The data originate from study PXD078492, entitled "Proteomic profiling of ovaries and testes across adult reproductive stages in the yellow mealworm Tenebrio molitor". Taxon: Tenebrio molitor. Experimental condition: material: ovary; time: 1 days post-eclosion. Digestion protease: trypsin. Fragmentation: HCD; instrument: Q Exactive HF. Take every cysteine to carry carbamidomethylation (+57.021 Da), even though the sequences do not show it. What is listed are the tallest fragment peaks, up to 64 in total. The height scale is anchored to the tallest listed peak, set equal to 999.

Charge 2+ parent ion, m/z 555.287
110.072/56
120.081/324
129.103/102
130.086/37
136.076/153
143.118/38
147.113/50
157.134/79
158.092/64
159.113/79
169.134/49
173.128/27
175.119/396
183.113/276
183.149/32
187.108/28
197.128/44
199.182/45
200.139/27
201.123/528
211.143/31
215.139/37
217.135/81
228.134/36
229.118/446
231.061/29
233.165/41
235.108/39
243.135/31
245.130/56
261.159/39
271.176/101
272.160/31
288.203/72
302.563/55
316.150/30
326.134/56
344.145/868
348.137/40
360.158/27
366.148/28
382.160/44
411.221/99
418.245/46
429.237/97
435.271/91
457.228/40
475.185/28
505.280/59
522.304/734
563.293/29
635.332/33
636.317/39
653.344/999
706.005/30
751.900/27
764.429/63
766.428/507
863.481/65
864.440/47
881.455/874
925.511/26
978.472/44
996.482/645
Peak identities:
175.119  y1 +R
288.203  y2 +L
435.271  y3 +F
522.304  y4 +S
653.344  y5 +M
766.428  y6 +L
881.455  y7 +D
996.482  y8 +D
229.118  b2 +LD
344.145  b3 +D
457.228  b4 +L
158.092  y1-NH3
271.176  y2-NH3
418.245  y3-NH3
505.280  y4-NH3
635.332  y5-H2O
636.317  y5-NH3
978.472  y8-H2O
326.134  b3-H2O
201.123  a2
316.150  a3
429.237  a4
217.135  LM-CO internal
231.061  DD internal
233.165  FL-CO internal
235.108  SF internal
245.130  LM internal
261.159  FL internal
348.137  MSF-H2O internal
360.158  DLM internal
366.148  MSF internal
475.185  DDLM internal
120.081  immonium F
Interpretation: LDDLMSFLR, confident
Mods: none | Elemental formula: C49H80N12O15S | Matched intensity: 81% | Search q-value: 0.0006 | Source protein: Malate dehydrogenase (GEV33_010944, A0A8J6HCG0) | Position in protein: 330-338 | Taxon: Tenebrio molitor | Observed mass: 1108.559 Da | Stretches of unproven order: none